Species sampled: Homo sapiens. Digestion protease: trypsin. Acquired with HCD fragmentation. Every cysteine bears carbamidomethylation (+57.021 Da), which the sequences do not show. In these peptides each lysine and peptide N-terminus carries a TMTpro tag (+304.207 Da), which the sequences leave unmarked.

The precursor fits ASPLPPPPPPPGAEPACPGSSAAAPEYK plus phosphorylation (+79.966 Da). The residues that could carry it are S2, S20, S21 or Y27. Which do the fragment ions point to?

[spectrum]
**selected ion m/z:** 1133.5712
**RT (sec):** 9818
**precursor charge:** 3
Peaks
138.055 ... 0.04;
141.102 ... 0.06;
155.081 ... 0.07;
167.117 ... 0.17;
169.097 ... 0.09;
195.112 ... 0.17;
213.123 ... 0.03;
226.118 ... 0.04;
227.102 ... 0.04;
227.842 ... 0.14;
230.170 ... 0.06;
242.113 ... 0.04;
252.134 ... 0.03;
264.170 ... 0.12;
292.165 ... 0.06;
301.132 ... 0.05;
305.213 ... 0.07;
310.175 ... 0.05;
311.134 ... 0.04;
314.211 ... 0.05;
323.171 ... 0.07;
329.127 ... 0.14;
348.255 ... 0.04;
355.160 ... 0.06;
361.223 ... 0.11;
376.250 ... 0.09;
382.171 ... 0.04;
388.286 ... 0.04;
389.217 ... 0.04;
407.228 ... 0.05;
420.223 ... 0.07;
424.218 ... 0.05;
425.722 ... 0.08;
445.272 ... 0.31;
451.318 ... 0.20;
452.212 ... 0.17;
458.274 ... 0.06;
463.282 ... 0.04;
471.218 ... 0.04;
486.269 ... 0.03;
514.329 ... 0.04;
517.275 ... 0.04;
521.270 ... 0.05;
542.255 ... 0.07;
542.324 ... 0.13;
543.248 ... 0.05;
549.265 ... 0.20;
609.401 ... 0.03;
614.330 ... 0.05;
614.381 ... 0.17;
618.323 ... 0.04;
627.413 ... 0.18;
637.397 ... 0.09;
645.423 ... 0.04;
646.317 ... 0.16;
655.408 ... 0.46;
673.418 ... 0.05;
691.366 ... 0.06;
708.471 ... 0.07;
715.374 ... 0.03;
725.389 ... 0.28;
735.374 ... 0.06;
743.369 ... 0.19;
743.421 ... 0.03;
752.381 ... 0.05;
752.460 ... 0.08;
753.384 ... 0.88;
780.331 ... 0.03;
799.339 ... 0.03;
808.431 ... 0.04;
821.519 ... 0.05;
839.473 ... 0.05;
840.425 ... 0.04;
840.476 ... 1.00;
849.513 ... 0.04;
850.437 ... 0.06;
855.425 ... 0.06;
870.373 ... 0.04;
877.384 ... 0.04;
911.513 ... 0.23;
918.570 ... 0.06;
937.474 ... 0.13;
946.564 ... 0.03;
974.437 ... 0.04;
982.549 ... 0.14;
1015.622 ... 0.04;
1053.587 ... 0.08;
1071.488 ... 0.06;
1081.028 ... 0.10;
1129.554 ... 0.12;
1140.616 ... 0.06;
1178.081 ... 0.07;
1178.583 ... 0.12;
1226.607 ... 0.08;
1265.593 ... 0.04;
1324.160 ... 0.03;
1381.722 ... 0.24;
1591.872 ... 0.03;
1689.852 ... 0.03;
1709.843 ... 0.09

The fragment evidence, b4 at 753.384, y20(2+) at 1129.554 and y11 at 1381.722, agrees with S2 but not with S20. Agreement with b4 at 753.384, y20(2+) at 1129.554 and y11 at 1381.722 is found for S2 but not for S21. Compatible with b4 at 753.384, y4 at 840.476 and y11 at 1381.722: S2. Not compatible: Y27. Site = S2; peptide = AS(+79.97)PLPPPPPPPGAEPACPGSSAAAPEYK.

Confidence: high, 99%
Peaks accounted for: 141.102 is int PA-CO, 155.081 is int PG, 167.117 is int PP-CO, 169.097 is int PA, 195.112 is int PP, 226.118 is int PGA, 227.102 is int EP, 242.113 is int PGS, 252.134 is int PPG, 292.165 is int PPP, 305.213 is cleaved tag, 323.171 is int PPGA, 329.127 is int PAC, 348.255 is a1, 355.160 is int PGAE, 376.250 is b1, 389.217 is int PPPP, 420.223 is int PPPGA, 445.272 is b2-H3PO4, 451.318 is y1, 452.212 is int PPGAE, 471.218 is int PGSSAA, 486.269 is int PPPPP, 517.275 is int PPPPGA, 542.324 is b3-H3PO4, 543.248 is b2, 549.265 is int PPPGAE, 614.330 is y9(2+), 614.381 is y2, 655.408 is b4-H3PO4, 691.366 is y11(2+), 725.389 is a4, 735.374 is b4-H2O, 743.421 is y3, 752.460 is b5-H3PO4, 753.384 is b4, 840.476 is y4, 849.513 is b6-H3PO4, 850.437 is b5, 855.425 is y14(2+), 911.513 is y5, 946.564 is b7-H3PO4, 982.549 is y6, 1053.587 is y7, 1081.028 is y19(2+), 1129.554 is y20(2+), 1140.616 is y8, 1178.081 is y21(2+), 1178.583 is y21(2+) iso1, 1226.607 is y22(2+), 1381.722 is y11, 1591.872 is b14-H3PO4, 1689.852 is b14, 1709.843 is y14